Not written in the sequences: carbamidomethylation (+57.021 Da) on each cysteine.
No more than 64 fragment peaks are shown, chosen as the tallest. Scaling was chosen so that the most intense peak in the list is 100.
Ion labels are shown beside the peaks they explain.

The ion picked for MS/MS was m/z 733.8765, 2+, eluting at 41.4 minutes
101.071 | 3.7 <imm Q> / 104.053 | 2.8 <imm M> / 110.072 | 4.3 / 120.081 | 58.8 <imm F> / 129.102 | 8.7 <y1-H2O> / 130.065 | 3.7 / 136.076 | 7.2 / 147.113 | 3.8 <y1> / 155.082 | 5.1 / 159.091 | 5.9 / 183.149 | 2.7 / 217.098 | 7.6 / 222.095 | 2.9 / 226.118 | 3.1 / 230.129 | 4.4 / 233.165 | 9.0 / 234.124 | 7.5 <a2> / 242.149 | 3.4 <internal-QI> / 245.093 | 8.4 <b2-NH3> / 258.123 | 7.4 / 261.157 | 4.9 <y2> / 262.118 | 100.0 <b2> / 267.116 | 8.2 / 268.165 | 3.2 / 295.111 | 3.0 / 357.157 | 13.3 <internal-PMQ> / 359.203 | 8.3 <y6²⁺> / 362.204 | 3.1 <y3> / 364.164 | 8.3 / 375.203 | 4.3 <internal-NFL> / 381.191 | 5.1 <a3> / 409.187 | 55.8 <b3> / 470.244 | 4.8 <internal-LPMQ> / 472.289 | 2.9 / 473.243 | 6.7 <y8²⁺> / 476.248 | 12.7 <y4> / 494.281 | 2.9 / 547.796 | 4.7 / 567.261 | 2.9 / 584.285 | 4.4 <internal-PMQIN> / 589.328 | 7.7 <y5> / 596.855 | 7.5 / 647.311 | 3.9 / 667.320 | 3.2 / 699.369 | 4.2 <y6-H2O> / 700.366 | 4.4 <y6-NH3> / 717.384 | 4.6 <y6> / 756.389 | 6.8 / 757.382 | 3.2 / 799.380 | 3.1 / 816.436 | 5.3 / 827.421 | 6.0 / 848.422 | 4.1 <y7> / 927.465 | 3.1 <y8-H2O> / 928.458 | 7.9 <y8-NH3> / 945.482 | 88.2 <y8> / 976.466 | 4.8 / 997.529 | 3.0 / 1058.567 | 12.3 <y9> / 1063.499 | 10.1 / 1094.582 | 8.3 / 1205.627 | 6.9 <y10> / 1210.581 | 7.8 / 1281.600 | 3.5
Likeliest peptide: FNFLPMQINTNK (very strong)
Mods: none
Molecular formula: C67H103N17O18S
Bond coverage: 10 of 11
From protein: Pericentriolar material 1 protein (PCM1, Q15154)
Position in protein: 141-152
Organism: Homo sapiens
Observed mass: 1465.738 Da
Order not shown by the fragments: F1-N2

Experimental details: This sample is of Homo sapiens origin. Sample details: run type: fraction series; strain: Hep3B; material: cells; health: hepatocellular carcinoma; method: Q Exactive, data-dependent LC-MS/MS; fraction: fraction 20. Spectra were acquired by HCD fragmentation.